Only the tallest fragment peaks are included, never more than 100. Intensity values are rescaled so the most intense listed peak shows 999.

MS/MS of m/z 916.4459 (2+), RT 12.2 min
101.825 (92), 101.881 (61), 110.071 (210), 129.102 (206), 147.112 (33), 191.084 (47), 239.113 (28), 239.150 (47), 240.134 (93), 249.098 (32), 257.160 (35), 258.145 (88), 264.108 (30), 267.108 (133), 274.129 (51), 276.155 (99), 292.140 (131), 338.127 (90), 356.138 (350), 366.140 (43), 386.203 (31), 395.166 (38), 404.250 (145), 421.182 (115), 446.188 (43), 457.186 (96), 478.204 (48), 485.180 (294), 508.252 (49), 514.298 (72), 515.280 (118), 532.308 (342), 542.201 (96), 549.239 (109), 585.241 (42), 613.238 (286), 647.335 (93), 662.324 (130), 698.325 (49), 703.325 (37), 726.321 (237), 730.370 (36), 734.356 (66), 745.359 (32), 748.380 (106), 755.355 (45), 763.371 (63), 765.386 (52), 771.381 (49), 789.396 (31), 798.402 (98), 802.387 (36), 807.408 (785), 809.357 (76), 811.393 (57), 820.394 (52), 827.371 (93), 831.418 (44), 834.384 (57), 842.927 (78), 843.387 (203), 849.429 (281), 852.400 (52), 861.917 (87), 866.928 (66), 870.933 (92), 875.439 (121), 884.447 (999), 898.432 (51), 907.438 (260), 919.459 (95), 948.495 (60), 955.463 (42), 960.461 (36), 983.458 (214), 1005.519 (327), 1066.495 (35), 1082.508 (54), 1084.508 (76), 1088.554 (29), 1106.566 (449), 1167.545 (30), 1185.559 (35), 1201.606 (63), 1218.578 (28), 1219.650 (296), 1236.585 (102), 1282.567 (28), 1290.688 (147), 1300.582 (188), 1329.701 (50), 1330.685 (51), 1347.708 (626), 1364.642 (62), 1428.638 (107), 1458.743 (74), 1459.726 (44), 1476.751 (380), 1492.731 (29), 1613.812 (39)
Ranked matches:
* M[+15.9949]AHEGALTGVTTDQKEK [firm, 99%]
Elemental formula: C75H126N22O29S
Theoretical neutral mass: 1830.8782 Da
Mass error: -0.5 ppm
Share of listed intensity explained: 88%
Backbone bonds with an ion: 16 of 16
Neutral mass: 1830.877 Da
Order not shown by the fragments: none
Peak annotations:
parent-CH4SO^2: 884.447
y15^2: 807.408
y13: 1347.708
y10: 1106.566
y14: 1476.751
b3: 356.138
y4: 532.308
y9: 1005.519
y11: 1219.650
b4: 485.180
b6: 613.238
y7: 849.429
parent-H2O^2: 907.438
b7: 726.321
b10: 983.458
H immonium: 110.071
y1-H2O: 129.102
b16^2: 843.387
b13: 1300.582
y12: 1290.688
y3: 404.250
HE internal: 267.108
b3-CH4SO: 292.140
b7-CH4SO: 662.324
y4-NH3: 515.280
b4-CH4SO: 421.182
b6-CH4SO: 549.239
b14: 1428.638
y6: 748.380
b13-CH4SO: 1236.585
y2: 276.155
y15-H2O^2: 798.402
a4: 457.186
b5: 542.201
b10-CH4SO: 919.459
y5: 647.335
b8: 827.371
b3-H2O: 338.127
y2-H2O: 258.145
y16^2: 842.927
b8-H2O: 809.357
b11: 1084.508
y14-H2O: 1458.743
y4-H2O: 514.298
b8-CH4SO: 763.371
b14-CH4SO: 1364.642
y8: 948.495
b16-H2O^2: 834.384
b9-CH4SO: 820.394
y13-NH3: 1330.685
y13-H2O: 1329.701
a7: 698.325
b5-CH4SO: 478.204
a2: 191.084
y14-NH3: 1459.726
y7-H2O: 831.418
TTDQ internal: 446.188
a10: 955.463
a6: 585.241
y15: 1613.812
AHEG internal: 395.166
y6-H2O: 730.370
b11-H2O: 1066.495
b12: 1185.559
QK internal: 257.160
y1: 147.112
HE-H2O internal: 249.098
QKE internal: 386.203
b12-H2O: 1167.545
y10-H2O: 1088.554
b15-CH4SO: 1492.731
HE-CO internal: 239.113
b13-H2O: 1282.567

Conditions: The sample was prepared from Homo sapiens. Recorded for this sample: material: right atrium biopsy; clinical group: mitral valve regurgitation; fraction: 4. Digestion of the proteins employed trypsin. These are HCD spectra acquired on Q Exactive.